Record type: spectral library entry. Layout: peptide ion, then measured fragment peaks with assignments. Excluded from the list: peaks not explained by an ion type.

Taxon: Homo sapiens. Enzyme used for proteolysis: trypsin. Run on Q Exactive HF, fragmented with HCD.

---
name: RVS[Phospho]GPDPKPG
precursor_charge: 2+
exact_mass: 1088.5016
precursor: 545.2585
productMz: [173.092, 226.155, 256.177, 270.109, 325.198, 398.240, 450.211, 458.754, 459.216, 496.270, 594.300, 667.343, 691.354, 692.277, 789.330, 819.448, 917.425]
intensity: [100, 77, 5, 4, 12, 56, 3, 4, 2, 56, 79, 2, 7, 86, 4, 26, 16]
assignment: ["y2", "int PK", "b2", "int GPD", "b3-98", "y4", "b8-18^2+", "b9-98^2+", "b8^2+", "prec-98^2+", "b6-98", "y7", "b7-98", "b6", "b7", "b8-98", "b8"]
Estimated probability: 0.99

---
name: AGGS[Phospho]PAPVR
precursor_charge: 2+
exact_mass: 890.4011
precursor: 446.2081
productMz: [129.066, 175.119, 255.109, 266.151, 270.169, 304.680, 333.191, 361.701, 371.241, 397.220, 423.199, 442.278, 539.331, 665.374, 722.396]
intensity: [15, 14, 33, 8, 16, 60, 100, 22, 44, 45, 9, 23, 67, 16, 14]
assignment: ["b2", "y1", "b4-98", "int PAP", "y5^2+", "y6-98^2+", "y7-98^2+", "y8-98^2+", "y3", "prec-98^2+", "b6-98", "y4", "y5", "y7-98", "y8-98"]
Estimated probability: 0.99

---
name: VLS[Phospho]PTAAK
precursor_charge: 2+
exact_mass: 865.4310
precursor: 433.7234
productMz: [129.103, 130.087, 147.113, 185.165, 278.659, 335.200, 384.189, 487.288, 556.310, 654.287, 669.396]
intensity: [100, 26, 25, 37, 19, 12, 11, 27, 32, 17, 33]
assignment: ["y1-18", "y1-17", "y1", "a2", "y6-98^2+", "y7-98^2+", "y7^2+", "y5", "y6-98", "y6", "y7-98"]
Estimated probability: 0.99

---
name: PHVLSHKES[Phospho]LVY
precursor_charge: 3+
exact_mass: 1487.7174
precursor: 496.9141
productMz: [110.072, 136.076, 182.081, 207.124, 235.119, 281.150, 334.188, 447.271, 464.255, 499.265, 534.303, 555.807, 604.794, 605.342, 654.330]
intensity: [6, 46, 100, 5, 51, 5, 7, 3, 4, 18, 3, 71, 4, 38, 12]
assignment: ["imm. H", "imm. Y", "y1", "a2", "b2", "y2", "b3", "b4", "prec-98^3+", "b9-98^2+", "b5", "b10-98^2+", "b10^2+", "b11-98^2+", "b11^2+"]
Estimated probability: 0.90
Other candidates: PHVLS[Phospho]HKESLVY - 0.10